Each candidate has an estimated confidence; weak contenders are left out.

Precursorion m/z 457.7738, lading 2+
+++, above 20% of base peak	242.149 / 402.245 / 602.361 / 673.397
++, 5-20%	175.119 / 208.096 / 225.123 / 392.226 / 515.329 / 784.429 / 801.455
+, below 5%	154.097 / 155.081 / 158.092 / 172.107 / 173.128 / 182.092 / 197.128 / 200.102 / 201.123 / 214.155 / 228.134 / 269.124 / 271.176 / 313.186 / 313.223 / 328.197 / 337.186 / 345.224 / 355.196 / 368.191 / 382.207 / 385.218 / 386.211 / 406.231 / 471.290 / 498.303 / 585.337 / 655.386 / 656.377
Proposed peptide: LQASLGGIR - high
Modified residues: none
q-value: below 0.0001
Measured neutral mass: 913.533 Da
Order taken from the database: G7-I8
Fragment matches: {"158.092": "y1-NH3", "172.107": "internal QA-CO", "173.128": "internal SL-CO", "175.119": "y1", "200.102": "internal QA", "201.123": "internal SL", "214.155": "a2", "225.123": "b2-NH3", "228.134": "internal LGG", "242.149": "b2", "271.176": "y2-NH3", "313.186": "b3", "328.197": "y3-NH3", "345.224": "y3", "382.207": "b4-H2O", "385.218": "y4-NH3", "392.226": "y8-H2O^2", "402.245": "y4", "498.303": "y5-NH3", "515.329": "y5", "585.337": "y6-NH3", "602.361": "y6", "655.386": "y7-H2O", "656.377": "y7-NH3", "673.397": "y7", "784.429": "y8-NH3", "801.455": "y8"}

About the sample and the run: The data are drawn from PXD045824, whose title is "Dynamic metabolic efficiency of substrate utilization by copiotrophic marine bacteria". The study covers Alteromonas macleodii and Ruegeria pomeroyi DSS-3. Sample details: strain: DSS-3; material: cells; medium: acetate. Proteins were cut into peptides with trypsin. Spectrometer: Orbitrap Fusion.